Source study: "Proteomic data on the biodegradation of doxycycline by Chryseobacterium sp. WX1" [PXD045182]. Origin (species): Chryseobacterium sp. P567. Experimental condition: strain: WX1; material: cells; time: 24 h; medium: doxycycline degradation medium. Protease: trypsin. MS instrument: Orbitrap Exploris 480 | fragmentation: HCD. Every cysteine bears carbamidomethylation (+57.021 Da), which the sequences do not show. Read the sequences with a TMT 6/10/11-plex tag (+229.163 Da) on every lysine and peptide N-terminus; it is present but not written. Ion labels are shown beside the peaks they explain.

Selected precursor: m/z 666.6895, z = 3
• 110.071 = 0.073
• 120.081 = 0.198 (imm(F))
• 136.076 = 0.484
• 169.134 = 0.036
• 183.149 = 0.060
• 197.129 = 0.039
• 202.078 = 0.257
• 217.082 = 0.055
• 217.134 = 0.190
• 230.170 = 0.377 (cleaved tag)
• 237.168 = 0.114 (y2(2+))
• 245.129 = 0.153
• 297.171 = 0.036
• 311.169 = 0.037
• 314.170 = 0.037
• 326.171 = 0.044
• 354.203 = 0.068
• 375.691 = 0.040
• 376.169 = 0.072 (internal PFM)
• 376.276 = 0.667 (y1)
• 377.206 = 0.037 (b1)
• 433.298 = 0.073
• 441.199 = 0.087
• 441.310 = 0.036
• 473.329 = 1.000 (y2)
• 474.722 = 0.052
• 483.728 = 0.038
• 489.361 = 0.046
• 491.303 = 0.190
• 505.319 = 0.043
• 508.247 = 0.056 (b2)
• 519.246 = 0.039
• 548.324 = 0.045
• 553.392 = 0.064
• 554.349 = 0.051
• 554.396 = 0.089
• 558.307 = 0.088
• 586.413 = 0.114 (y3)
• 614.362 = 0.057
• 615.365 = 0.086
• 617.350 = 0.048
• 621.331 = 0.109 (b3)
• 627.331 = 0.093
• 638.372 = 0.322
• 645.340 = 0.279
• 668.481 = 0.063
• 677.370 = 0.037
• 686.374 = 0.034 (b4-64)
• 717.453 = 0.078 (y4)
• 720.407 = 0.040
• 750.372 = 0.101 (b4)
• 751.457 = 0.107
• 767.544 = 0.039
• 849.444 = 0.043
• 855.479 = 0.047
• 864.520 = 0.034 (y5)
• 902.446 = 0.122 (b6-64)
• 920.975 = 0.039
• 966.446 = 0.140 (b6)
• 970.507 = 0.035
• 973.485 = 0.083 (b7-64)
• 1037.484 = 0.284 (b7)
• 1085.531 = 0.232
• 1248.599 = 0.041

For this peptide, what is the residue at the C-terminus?
That is lysine (K).

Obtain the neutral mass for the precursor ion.
First m/z − 1.00728, then × 3: 1997.047 Da.

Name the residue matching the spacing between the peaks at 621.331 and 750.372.
A residue mass of 129.043, that of glutamate (E), matches the observed gap of 129.041.

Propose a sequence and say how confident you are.
M(+15.99)MIETDAPFMLPK, probability 95%
Further peaks fit a co-eluting peptide: DVNSPIDDYLFDK (3+), giving y2 491.303, b3 558.307, y3 638.372, b4 645.340, y4 751.457, b6 855.479, b7 970.507, b8 1085.531, b9 1248.599